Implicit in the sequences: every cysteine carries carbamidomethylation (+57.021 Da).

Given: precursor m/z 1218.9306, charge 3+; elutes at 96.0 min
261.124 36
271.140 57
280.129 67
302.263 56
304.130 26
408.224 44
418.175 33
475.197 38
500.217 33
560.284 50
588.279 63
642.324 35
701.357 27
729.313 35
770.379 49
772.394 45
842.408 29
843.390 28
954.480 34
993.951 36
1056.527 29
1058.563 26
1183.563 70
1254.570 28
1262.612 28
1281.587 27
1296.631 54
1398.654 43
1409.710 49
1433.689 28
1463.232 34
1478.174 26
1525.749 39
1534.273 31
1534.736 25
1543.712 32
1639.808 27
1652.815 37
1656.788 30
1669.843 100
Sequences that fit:
* AAQM(ox)GILAMM(ox)VHEQLSNQPYIINDLAGAAYKFN - 0.60
* AAQM(ox)GILAM(ox)MVHEQLSNQPYIINDLAGAAYKFN - 0.30
Taxon: Ectocarpus siliculosus; Measured neutral mass: 3653.770 Da
Explained peaks (first sequence): 261.124 internal PY | 271.140 b3+ | 280.129 y2+ | 408.224 y3+ | 418.175 b4+ | 475.197 b5+ | 560.284 a6+ | 588.279 b6+ | 642.324 y5+ | 701.357 b7+ | 770.379 y7+ | 772.394 b8+ | 1056.527 y19++ | 1183.563 y11+ | 1398.654 b25-H2O++ | 1433.689 y25-NH3++ | 1525.749 y27-NH3++ | 1534.273 y27++ | 1543.712 b14+ | 1652.815 y15-NH3+ | 1656.788 b15+ | 1669.843 y15+

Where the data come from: Biological source: Ectocarpus siliculosus. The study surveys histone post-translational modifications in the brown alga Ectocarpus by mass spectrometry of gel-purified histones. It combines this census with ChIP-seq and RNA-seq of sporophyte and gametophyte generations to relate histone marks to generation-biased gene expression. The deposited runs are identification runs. Sample conditions: strain: Ec32; material: histones from isolated nuclei; extract: acid-extracted histones, SDS-PAGE gel band, protease digest. Peptides were produced with trypsin as the protease. Data were collected with HCD fragmentation on Q Exactive HF-X.